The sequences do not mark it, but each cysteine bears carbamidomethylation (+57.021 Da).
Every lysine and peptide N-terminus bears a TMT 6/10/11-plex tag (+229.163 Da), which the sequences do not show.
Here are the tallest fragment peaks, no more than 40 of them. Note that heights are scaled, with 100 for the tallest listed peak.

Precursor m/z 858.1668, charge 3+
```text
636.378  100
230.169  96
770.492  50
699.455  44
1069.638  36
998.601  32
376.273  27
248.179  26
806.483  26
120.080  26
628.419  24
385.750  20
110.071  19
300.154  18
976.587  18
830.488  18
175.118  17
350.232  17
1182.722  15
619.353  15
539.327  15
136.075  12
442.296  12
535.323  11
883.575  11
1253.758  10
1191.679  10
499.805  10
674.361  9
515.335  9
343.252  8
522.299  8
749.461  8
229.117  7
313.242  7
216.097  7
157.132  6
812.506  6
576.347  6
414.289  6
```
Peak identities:
y1 175.118
y5 539.327
y6 636.378
y7 749.461
y8 806.483
y10 976.587
y12 1191.679
b1 343.252
b2 414.289
b3 515.335
b4 628.419
b5 699.455
b6 770.492
b7 883.575
b8 998.601
b9 1069.638
b10 1182.722
b11 1253.758
y5-NH3 522.299
y6-NH3 619.353
internal QS 216.097
internal LD 229.117
internal ALD 300.154
cleaved tag 230.169
Leading candidate: LATLAALDALAQSQGLGLPPPAVR (prob. 0.99)
Modified residues: only the fixed ones
Precursor error: -6.4 ppm
Backbone bonds with an ion: 18 of 23

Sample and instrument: The peptides result from digestion with trypsin. Fragmentation was carried out by HCD.